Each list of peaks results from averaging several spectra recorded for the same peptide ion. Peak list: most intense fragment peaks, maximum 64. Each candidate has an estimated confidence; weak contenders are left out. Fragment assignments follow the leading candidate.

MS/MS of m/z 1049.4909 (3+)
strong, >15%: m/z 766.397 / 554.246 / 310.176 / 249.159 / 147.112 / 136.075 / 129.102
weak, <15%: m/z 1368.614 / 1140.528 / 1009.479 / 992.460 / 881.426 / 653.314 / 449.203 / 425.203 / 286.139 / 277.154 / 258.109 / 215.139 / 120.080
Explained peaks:
- y(1), 147.112
- y(2), 310.176
- y(3), 425.203
- y(4), 554.246
- y(5), 653.314
- y(6), 766.397
- y(7), 881.426
- y(8), 1009.479
- y(9), 1140.528
- y(11), 1368.614
- b(2), 277.154
- b(4), 449.203
- y(1)-H2O, 129.102
- y(8)-NH3, 992.460
- a(2), 249.159
- LT internal, 215.139
- LDG internal, 286.139
- imm. Y, 136.075
Sequence: YLDGLTAERTSQNSELNNMQDLVEDYK (confidence 0.90)
PTMs: none; Molecular formula: C132H208N36O51S; Calculated monoisotopic mass: 3145.4510 Da; Cleavages seen: 12 of 26; Source protein: Keratin, type II cytoskeletal 2 epidermal (KRT2, P35908); Residues: 239-265; Order taken from the database: Y1-L2, D3-G4, L5-L16

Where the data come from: Species sampled: Homo sapiens. The peptide ions were fragmented by HCD.